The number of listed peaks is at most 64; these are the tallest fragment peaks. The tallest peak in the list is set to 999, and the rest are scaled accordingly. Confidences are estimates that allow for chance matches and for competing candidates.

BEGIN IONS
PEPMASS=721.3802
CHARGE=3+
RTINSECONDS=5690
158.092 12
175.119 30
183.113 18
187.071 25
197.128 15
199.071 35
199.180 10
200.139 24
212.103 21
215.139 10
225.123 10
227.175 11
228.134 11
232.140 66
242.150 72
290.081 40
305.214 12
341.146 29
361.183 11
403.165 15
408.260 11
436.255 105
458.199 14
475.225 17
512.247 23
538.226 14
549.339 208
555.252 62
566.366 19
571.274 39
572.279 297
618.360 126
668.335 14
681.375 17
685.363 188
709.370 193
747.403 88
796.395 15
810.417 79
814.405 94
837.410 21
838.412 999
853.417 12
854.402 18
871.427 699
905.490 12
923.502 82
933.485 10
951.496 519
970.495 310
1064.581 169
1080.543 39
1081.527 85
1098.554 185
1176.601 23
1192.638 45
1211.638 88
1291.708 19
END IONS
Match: [+304.2071]-MLC[+57.0215]EILQVGELPNEGR, probability 99%
Mods: a TMTpro tag on the N-terminus and carbamidomethylation on C3; Theoretical neutral mass: 2161.1196 Da; Precursor error: -0.4 ppm; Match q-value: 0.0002; Protein match: Engulfment and cell motility 2 (Elmo2, A0A8I6G6K9)
Peaks accounted for: 158.092 y1-NH3, 175.119 y1, 187.071 int GE, 199.180 int IL-CO, 200.139 int QV-CO, 212.103 int PN, 227.175 int IL, 228.134 int QV, 232.140 y2, 242.150 int LQ, 290.081 int C[+57.0215]E, 305.214 whole tag, 341.146 int PNE, 361.183 y3, 403.165 int LC[+57.0215]E, 408.260 a1, 436.255 b1, 458.199 y4-NH3, 475.225 y4, 549.339 b2, 555.252 y5-NH3, 572.279 y5, 668.335 y6-NH3, 681.375 a3, 685.363 y6, 709.370 b3, 796.395 y7-H2O, 810.417 a4, 814.405 y7, 838.412 b4, 853.417 y8-H2O, 854.402 y8-NH3, 871.427 y8, 923.502 a5, 933.485 b5-H2O, 951.496 b5, 970.495 y9, 1064.581 b6, 1080.543 y10-H2O, 1081.527 y10-NH3, 1098.554 y10, 1192.638 b7, 1211.638 y11, 1291.708 b8

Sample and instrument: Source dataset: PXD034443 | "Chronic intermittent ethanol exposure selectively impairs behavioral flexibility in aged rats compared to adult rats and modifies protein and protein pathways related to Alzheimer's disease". Source species: Rattus norvegicus. Sample details: material: hippocampus; time: aged (70 weeks old at start); tmt mix: ethanol gavage and water gavage rats; fraction: 6. Peptides were produced with trypsin as the protease. Acquisition was done on Q Exactive HF.